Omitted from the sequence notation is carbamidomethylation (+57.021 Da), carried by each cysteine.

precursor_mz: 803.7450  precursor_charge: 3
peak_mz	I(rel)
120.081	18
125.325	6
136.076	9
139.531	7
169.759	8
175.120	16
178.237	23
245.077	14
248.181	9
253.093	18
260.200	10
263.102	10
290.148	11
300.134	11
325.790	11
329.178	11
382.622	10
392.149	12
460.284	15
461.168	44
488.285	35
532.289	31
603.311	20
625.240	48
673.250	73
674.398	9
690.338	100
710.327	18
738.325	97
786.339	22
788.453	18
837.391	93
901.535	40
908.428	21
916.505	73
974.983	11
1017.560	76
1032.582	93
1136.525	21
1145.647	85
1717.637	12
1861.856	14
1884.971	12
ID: HDWDALVANNQIMINTIAELK, high
Molecular formula: C106H169N29O33S
Calculated monoisotopic mass: 2408.2158 Da
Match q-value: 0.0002
Observed mass: 2408.213 Da
Order not shown by the fragments: H1-D2, W3-A5, T16-I17, A18-E19, L20-K21
Matched peaks:
  738.325 b6
  1032.582 y9
  837.391 b7
  1145.647 y10
  625.240 b5
  901.535 y8
  1136.525 b10
  908.428 b8
  788.453 y7
  710.327 a6
  253.093 b2
  460.284 y4
  300.134 ANN internal
  260.200 y2
  674.398 y6

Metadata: Organisms in this study: Spodoptera frugiperda and Trichoplusia ni. Experimental condition: strain: High Five; material: cells; extract: tryptic peptides, high pH reversed-phase prefractionated; method: MaxQuant Andromeda peak list, HCD FTMS. enzyme=trypsin. Note that fragments of known charge are reported as if singly charged.